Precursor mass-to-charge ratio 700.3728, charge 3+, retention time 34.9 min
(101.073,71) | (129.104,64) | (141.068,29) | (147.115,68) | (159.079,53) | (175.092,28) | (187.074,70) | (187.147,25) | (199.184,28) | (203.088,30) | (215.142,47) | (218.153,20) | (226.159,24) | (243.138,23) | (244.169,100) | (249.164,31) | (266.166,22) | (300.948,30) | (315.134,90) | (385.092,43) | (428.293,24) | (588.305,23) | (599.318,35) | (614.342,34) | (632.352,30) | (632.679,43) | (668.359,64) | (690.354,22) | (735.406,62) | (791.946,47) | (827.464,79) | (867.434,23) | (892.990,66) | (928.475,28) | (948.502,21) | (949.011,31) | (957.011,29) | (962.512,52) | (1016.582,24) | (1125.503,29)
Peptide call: GEQMAILEHKPNHQLEPK (prob. 0.99)
Modifications: none; Theoretical neutral mass: 2098.0630 Da; Mass error: +16.0 ppm; Share of listed intensity explained: 69%; Cleavages seen: 9 of 17; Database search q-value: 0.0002; Protein match: DUF1269 domain-containing protein (RAK27_15400, A0AAW9K2E5); Position in protein: 34-51; Organism: Carnobacterium maltaromaticum; Order not shown by the fragments: G1-E2, L7-E8, H9-K10, P11-E16
Annotated peaks: y1 at 147.12, y2 at 244.17, y8 at 962.51, y10^2 at 614.34, y12^2 at 735.41, y13^2 at 791.95, y14^2 at 827.46, y15^2 at 892.99, y16^2 at 957.01, b2 at 187.07, b3 at 315.13, b16^2 at 928.48, y1-H2O at 129.10, y2-H2O at 226.16, y16-NH3^2 at 948.50, a2 at 159.08, internal MA-CO at 175.09, internal MA at 203.09, internal LE-CO at 215.14, internal LE at 243.14, internal HK at 266.17, immonium Q at 101.07, y16-NH3^2+i at 949.01

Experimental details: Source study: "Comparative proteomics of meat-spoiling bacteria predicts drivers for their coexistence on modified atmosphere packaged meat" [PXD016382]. Recorded for this sample: material: bacterial cells; medium: meat simulation medium; time: exponential growth phase. enzyme=trypsin. Instrument and fragmentation method: Q Exactive HF-X, HCD.